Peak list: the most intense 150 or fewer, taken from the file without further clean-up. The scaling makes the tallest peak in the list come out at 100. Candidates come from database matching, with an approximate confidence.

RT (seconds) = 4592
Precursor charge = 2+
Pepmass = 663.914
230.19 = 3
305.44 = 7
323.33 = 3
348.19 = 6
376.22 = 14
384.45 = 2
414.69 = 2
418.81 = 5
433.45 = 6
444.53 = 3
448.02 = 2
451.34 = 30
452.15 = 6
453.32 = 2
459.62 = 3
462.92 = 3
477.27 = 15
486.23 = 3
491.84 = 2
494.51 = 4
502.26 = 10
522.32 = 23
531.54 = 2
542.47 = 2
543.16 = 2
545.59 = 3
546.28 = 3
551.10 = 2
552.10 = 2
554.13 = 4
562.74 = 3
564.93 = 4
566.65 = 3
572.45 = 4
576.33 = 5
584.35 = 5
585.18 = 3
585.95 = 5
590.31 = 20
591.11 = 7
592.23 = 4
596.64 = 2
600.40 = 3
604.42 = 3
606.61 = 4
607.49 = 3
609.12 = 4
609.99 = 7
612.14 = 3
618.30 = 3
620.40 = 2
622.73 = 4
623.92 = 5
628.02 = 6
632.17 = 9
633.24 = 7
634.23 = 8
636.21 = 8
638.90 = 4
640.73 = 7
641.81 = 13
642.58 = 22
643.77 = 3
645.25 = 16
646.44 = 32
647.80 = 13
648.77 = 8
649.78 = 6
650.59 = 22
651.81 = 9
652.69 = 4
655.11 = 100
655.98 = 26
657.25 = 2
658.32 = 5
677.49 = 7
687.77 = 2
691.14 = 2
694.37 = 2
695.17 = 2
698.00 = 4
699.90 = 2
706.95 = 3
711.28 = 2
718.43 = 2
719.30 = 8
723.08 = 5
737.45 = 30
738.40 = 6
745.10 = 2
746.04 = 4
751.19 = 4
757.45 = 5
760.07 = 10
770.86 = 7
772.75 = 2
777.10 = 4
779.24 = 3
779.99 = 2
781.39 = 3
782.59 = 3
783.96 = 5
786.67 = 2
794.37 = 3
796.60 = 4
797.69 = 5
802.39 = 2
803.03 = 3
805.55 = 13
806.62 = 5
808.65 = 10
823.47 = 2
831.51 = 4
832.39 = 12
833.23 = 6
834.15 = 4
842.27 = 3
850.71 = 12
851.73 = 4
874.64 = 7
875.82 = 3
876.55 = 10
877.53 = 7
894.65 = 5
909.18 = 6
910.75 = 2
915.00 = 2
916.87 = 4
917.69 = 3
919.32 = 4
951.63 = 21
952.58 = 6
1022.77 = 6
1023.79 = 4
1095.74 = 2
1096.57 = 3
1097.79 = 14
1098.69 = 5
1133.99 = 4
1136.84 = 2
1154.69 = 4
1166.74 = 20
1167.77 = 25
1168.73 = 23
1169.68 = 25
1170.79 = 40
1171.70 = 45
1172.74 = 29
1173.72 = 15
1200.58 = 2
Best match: (tmtpro)-ATISQAK(tmtpro)
Conf.: high
Monoisotopic mass: 1325.8164 Da
Matched intensity: 29%
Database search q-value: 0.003
Protein: Terminal uridylyltransferase 4 (TUT4, Q5TAX3)
Protein positions: 111-117
Neutral mass: 1325.813 Da
Order not fixed by the main ion series: none
Marked peaks:
  376.22 b1
  451.34 y1
  452.15 y1 iso1
  477.27 b2
  522.32 y2
  572.45 b3-H2O
  590.31 b3
  591.11 b3 iso1
  650.59 y3
  655.11 precursor-H2O^2+
  677.49 b4
  737.45 y4
  738.40 y4 iso1
  805.55 b5
  806.62 b5 iso1
  876.55 b6
  877.53 b6 iso1
  951.63 y6
  952.58 y6 iso1

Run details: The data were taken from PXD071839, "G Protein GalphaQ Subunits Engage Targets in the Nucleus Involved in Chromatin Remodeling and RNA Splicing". Organism of origin: Homo sapiens. Recorded for this sample: strain: HEK293A; material: cells; extract: streptavidin pulldown of biotinylated proteins; multiplexed conditions: Galphaq(Q209L)-TurboID, Galphaq(wild type)-TurboID, TurboID-CaaX control. The peptides result from digestion with trypsin. Acquisition: CID on Orbitrap Fusion. Fragment tolerance: 0.5 m/z.